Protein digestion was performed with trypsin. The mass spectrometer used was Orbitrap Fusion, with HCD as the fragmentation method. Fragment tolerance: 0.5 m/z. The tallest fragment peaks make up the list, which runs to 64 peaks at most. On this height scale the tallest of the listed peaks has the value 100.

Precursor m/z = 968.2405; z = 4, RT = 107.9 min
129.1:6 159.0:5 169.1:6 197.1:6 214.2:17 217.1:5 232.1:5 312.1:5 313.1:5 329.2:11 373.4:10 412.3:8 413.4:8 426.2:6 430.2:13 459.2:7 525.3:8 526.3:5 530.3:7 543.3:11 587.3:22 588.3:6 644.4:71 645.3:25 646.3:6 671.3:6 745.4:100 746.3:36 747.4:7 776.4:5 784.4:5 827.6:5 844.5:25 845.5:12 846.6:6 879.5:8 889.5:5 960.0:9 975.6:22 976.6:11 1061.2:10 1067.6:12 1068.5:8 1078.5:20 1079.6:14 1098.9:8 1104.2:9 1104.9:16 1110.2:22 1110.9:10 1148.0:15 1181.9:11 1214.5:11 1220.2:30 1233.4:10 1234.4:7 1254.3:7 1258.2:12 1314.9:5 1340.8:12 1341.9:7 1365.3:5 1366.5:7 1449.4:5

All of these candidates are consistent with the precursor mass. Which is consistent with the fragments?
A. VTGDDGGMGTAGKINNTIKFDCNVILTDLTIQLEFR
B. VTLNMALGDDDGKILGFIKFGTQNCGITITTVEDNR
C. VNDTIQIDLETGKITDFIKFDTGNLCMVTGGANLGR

Answer: C
b and y ion matches: 4 for A, 4 for B and 22 for C.

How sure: very strong
Ions assigned: b2-NH3 (197.1), b2 (214.2), y2 (232.1), b3-NH3 (312.1), b3 (329.2), y8^2+ (373.4), b4-H2O (412.3), b4 (430.2), y4 (459.2), b5-H2O (525.3), y5 (530.3), b5 (543.3), y6 (587.3), y6 M+1 (588.3), y7 (644.4), y7 M+1 (645.3), b6 (671.3), y8 (745.4), y8 M+1 (746.3), b7 (784.4), y9-NH3 (827.6), y9 (844.5), y9 M+1 (845.5), y10 (975.6), y10 M+1 (976.6), y30^3+ (1067.6), y11 (1078.5), y11 M+1 (1079.6), y31^3+ (1110.2), y25^2+ (1314.9), y26^2+ (1365.3)